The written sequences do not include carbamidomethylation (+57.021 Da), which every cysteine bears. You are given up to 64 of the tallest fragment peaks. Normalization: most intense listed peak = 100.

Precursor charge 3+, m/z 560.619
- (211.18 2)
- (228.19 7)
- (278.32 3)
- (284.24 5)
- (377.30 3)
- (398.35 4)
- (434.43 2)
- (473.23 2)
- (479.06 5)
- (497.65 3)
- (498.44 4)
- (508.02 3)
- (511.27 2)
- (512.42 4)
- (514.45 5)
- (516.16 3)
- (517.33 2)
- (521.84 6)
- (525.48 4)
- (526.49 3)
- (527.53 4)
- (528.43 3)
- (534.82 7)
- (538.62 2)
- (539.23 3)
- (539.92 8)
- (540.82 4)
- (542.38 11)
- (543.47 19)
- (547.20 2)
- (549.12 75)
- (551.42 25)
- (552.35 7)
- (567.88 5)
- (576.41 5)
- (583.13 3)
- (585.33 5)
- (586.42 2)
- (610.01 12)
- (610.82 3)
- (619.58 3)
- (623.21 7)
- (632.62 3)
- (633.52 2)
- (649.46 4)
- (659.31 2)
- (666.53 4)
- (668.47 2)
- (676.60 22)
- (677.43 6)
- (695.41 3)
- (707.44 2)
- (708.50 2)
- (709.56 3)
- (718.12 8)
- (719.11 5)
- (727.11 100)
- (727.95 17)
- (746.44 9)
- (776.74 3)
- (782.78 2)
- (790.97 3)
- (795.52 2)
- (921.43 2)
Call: VQTSIQNNPLSDAHR
Conf.: 99%
Elemental formula: C69H114N24O25 | Calculated mass: 1678.8387 Da | Explained intensity: 28% | Cleavages seen: 4 of 14 | Neutral mass: 1678.835 Da | Order not fixed by the main ion series: V1-Q2, S4-N8, P9-L10, S11-R15
Peak identities: b(2) = 228.19, y(5) = 585.33, y(5) 13C = 586.42, y(12)(2+) = 676.60, y(13)(2+) = 727.11, y(7) = 795.52

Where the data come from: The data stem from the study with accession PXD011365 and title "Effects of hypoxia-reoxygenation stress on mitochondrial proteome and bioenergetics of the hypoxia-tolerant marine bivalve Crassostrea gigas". The sample was taken from Magallana gigas. Recorded for this sample: material: gill mitochondria; extract: phosphoprotein-enriched mitochondrial proteins. Cleaved with trypsin. Fragment masses are of low resolution, good to about 0.5 m/z.